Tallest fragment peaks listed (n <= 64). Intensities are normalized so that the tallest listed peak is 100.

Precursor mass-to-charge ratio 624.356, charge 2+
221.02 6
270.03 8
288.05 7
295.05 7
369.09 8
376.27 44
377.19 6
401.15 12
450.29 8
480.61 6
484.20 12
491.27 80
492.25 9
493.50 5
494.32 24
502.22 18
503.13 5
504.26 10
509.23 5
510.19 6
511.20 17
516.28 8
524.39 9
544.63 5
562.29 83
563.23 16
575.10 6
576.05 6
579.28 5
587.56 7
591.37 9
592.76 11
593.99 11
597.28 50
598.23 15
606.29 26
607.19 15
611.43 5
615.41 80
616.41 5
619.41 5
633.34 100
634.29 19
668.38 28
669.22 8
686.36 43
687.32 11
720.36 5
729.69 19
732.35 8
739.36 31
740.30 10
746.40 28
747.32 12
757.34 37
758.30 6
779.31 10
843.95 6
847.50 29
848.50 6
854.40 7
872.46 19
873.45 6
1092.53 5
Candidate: DTALTIAADK[TMT6plex]
Probability correct: 99%
Modified residues: a TMT 6/10/11-plex tag on K10; Chemical formula: C51[13C]4H95N12[15N]O19; Calculated monoisotopic mass: 1246.6972 Da; Backbone bonds with an ion: 8 of 9; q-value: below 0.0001; Observed mass: 1246.697 Da; Stretches of unproven order: D1-T2
Peak assignments:
633.34: y4+
562.29: y3+
615.41: parent-H2O++
491.27: y2+
597.28: b6-H2O+
376.27: y1+
686.36: b7+
757.34: b8+
739.36: b8-H2O+
847.50: y6+
746.40: y5+
668.38: b7-H2O+
872.46: b9+
634.29: y4+ 13C
502.22: b5+
563.23: y3+ 13C
598.23: b6-H2O+ 13C
747.32: y5+ 13C
401.15: b4+
484.20: b5-H2O+
687.32: b7+ 13C
740.30: b8-H2O+ 13C
492.25: y2+ 13C
669.22: b7-H2O+ 13C
516.28: y8++
270.03: b3-H2O+
288.05: b3+
854.40: b9-H2O+
758.30: b8+ 13C
848.50: y6+ 13C
873.45: b9+ 13C
377.19: y1+ 13C
503.13: b5+ 13C

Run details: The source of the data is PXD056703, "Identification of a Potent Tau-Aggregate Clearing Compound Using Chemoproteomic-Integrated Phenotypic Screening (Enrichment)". Sample origin: Homo sapiens. Live SH-SY5Y cells treated with probe (5 µM) ± competitor (25 µM) 30 min; lysis, CuAAC click to biotin-azide, MeOH/CHCl3 precipitation, reduction/alkylation, streptavidin enrichment, on-bead trypsin digestion, TMT labelling, fractionation; Orbitrap Fusion Lumos. Conditions of this sample: strain: SH-SY5Y; material: cell lysate; extract: streptavidin enrichment of probe-labelled proteins. The proteins had been digested by trypsin. MS/MS on Orbitrap Fusion Lumos, fragmentation by CID. Fragment tolerance: 0.5 m/z.